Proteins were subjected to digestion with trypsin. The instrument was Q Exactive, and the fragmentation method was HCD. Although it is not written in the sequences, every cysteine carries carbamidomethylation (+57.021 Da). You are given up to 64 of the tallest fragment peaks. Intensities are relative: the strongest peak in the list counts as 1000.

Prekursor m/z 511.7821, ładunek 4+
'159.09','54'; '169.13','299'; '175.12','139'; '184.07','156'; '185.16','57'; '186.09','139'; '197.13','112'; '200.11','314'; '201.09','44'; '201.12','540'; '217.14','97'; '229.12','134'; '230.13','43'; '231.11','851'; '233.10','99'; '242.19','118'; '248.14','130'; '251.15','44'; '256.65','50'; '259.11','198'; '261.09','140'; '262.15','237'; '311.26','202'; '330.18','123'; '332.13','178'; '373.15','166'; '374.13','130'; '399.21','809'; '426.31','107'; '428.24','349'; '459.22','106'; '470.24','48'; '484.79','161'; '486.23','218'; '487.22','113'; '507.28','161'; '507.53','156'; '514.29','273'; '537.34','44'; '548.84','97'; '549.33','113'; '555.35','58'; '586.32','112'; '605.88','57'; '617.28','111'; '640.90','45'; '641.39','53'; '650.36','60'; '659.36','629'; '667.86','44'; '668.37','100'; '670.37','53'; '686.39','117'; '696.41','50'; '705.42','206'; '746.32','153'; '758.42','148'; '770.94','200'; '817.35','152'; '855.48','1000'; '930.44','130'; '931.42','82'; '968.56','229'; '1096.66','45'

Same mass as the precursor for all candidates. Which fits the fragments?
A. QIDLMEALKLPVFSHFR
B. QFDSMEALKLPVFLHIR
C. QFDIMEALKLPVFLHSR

Answer: C

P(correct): 0.99
Peak assignments: 169.13 (int. PV-CO), 175.12 (y1+), 197.13 (int. PV), 200.11 (y3++), 201.09 (int. EA), 201.12 (int. DI-CO), 229.12 (int. DI), 233.10 (int. ME-CO), 242.19 (int. LK), 248.14 (a2+), 251.15 (int. LH), 256.65 (y4++), 259.11 (b2-NH3+), 261.09 (int. ME), 262.15 (y2+), 330.18 (y5++), 332.13 (int. MEA), 373.15 (b3-H2O+), 374.13 (b3-NH3+), 399.21 (y3+), 426.31 (int. ALKL), 428.24 (y7++), 484.79 (y8++), 486.23 (b4-H2O+), 507.28 (parent-H2O++++), 507.53 (parent-NH3++++), 514.29 (y13+++), 548.84 (y9++), 549.33 (y9++ M+1), 586.32 (b10-H2O++), 617.28 (b5-H2O+), 640.90 (y11++), 641.39 (y11++ M+1), 659.36 (y5+), 696.41 (y12-H2O++), 705.42 (y12++), 746.32 (b6-H2O+), 758.42 (y6+), 770.94 (y13++), 817.35 (b7-H2O+), 855.48 (y7+), 930.44 (b8-H2O+), 931.42 (b8-NH3+), 968.56 (y8+), 1096.66 (y9+)